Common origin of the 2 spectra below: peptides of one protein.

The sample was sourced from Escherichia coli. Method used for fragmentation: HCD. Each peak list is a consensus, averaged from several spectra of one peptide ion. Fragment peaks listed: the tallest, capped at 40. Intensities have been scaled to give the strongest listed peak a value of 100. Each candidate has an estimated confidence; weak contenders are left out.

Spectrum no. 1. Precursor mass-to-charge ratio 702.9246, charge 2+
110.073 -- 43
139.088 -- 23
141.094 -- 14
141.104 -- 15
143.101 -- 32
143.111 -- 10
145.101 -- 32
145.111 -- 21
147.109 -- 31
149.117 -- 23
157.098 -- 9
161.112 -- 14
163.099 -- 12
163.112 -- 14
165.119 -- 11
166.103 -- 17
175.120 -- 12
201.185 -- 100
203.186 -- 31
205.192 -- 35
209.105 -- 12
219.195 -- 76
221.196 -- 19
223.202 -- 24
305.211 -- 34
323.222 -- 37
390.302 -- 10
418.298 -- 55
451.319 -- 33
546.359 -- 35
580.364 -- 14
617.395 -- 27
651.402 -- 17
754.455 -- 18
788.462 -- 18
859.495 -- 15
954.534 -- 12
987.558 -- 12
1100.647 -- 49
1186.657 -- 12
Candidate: (itraq8)-LQAHAEK(itraq8)
Confidence: 99%
Peak labels: 451.319: y1, 580.364: y2, 651.402: y3, 788.462: y4, 859.495: y5, 987.558: y6, 418.298: b1, 546.359: b2, 617.395: b3, 754.455: b4, 954.534: b6, 390.302: a1, 110.073: imm H, 305.211: whole tag

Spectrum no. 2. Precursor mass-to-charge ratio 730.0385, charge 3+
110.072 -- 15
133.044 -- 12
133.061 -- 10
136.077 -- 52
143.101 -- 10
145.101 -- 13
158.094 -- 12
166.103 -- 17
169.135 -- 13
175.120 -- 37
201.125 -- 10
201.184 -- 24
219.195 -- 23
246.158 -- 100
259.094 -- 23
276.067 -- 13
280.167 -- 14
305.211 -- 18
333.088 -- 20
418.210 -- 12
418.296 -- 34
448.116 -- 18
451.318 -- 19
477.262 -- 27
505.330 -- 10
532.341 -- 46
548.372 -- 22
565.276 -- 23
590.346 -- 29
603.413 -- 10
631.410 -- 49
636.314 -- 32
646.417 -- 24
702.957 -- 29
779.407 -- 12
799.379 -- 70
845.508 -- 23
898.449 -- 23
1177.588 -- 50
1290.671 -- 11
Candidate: (itraq8)-LNVVDC(cam)GDLVYAFGDAR
Confidence: 99%
Peak labels: 175.120: y1, 246.158: y2, 418.210: y4, 565.276: y5, 636.314: y6, 799.379: y7, 898.449: y8, 418.296: b1, 532.341: b2, 631.410: b3, 845.508: b5, 1177.588: b8, 1290.671: b9, 158.094: y1-NH3, 603.413: a3, 276.067: internal DC(cam), 333.088: internal DC(cam)G, 448.116: internal DC(cam)GD, 133.044: imm C(cam), 136.077: imm Y, 305.211: whole tag

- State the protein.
  Agmatinase (speB, P60651).

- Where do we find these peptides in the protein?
  LNVVDCGDLVYAFGDAR (83-99), LQAHAEK (105-111).

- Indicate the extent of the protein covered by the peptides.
  24/306 residues (8%).